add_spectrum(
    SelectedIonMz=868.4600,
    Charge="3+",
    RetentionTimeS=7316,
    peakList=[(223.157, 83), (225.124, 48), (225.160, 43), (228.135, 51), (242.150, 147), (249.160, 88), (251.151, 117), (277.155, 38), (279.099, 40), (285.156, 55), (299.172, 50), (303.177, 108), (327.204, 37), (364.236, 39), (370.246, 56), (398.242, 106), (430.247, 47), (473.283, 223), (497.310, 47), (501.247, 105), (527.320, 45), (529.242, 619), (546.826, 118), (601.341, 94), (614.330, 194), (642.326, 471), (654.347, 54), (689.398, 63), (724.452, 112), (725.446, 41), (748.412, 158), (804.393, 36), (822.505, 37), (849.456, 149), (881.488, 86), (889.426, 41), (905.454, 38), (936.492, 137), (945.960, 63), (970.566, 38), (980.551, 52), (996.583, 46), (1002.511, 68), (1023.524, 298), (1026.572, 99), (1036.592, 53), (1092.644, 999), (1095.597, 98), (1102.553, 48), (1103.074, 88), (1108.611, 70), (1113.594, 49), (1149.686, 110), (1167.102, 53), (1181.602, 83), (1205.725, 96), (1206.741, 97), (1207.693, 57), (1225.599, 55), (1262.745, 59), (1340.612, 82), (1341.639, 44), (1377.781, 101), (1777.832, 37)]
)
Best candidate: IQSATVLLTEDVNDAKTVEAAMQR (prob. 0.90)
Modifications: none
Elemental formula: C109H187N31O40S
Precursor error: +11.9 ppm
Source protein: F-box only protein 22 (Fbxo22, Q78JE5)
Position in protein: 284-307
Species: Mus musculus
Observed mass: 2602.358 Da
Peak identities: [(225.124, "b2-NH3+"), (242.150, "b2+"), (303.177, "y2+"), (804.393, "y7+"), (889.426, "y16++"), (905.454, "y8+"), (945.960, "y17++"), (1002.511, "y18++"), (1102.553, "y20++"), (1181.602, "y22++"), (1777.832, "y16+")]
Looks chimeric with: DYLHLPPEIVPATLR, 2+, precursor 867.48. Ions: b2+ 279.099, b4+ 529.242, b5+ 642.326, y10+ 1092.644, y11+ 1205.725

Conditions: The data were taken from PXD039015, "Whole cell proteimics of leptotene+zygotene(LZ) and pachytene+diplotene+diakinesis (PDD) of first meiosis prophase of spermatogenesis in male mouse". In terms of species, the sample is from Mus musculus. The proteins underwent trypsin digestion. Acquisition details: instrument Q Exactive Plus, fragmentation HCD.